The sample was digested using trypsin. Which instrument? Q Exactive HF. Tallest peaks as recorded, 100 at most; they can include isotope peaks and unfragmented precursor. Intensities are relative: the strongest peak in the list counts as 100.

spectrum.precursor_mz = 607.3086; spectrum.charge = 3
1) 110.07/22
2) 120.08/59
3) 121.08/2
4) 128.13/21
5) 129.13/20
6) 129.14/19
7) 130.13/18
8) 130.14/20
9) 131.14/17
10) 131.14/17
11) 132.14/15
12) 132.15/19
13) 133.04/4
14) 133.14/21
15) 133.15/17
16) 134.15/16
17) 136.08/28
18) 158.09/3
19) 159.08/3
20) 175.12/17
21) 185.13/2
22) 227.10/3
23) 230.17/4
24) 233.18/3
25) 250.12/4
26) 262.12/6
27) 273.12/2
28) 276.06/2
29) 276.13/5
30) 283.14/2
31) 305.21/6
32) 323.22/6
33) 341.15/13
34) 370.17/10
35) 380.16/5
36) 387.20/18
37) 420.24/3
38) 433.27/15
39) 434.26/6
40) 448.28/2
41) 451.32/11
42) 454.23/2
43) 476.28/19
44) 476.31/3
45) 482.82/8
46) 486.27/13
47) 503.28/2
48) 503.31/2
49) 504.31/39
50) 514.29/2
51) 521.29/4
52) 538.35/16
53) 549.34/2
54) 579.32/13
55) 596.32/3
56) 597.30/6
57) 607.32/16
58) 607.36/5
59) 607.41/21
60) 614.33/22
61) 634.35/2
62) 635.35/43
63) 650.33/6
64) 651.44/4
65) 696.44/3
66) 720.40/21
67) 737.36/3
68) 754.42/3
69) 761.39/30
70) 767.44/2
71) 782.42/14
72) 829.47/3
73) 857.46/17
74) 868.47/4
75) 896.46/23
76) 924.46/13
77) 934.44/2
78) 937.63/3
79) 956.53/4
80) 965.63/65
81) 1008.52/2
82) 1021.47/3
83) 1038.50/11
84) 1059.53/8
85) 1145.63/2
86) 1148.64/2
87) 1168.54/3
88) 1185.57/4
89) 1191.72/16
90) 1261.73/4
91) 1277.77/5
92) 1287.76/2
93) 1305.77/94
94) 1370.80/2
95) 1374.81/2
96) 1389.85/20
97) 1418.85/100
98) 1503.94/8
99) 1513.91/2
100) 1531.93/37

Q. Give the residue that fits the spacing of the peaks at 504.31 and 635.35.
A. Spacing 131.04 -> methionine (M), residue mass 131.04.

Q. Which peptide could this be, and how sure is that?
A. [+304.2071]-QAMFNYFQVPDR - confident, 99%

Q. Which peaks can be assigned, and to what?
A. 120.08 immonium F, 121.08 immonium F M+1, 128.13 reporter, 129.13 reporter, 129.14 reporter, 130.13 reporter, 130.14 reporter, 131.14 reporter, 131.14 reporter, 132.14 reporter, 132.15 reporter, 133.14 reporter, 133.15 reporter, 134.15 reporter, 136.08 immonium Y, 158.09 y1-17, 175.12 y1, 273.12 y2-17, 305.21 whole tag, 370.17 y3-17, 387.20 y3, 433.27 b1, 476.31 a2, 486.27 y4, 504.31 b2, 596.32 y5-18, 597.30 y5-17, 614.33 y5, 635.35 b3, 754.42 a4, 761.39 y6, 782.42 b4, 868.47 a5, 896.46 b5, 924.46 y7, 1021.47 y8-17, 1038.50 y8, 1059.53 b6, 1168.54 y9-17, 1185.57 y9

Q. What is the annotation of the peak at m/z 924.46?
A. Peak m/z 924.46 -> y7: the last 7 residues (YFQVPDR), charge 1+.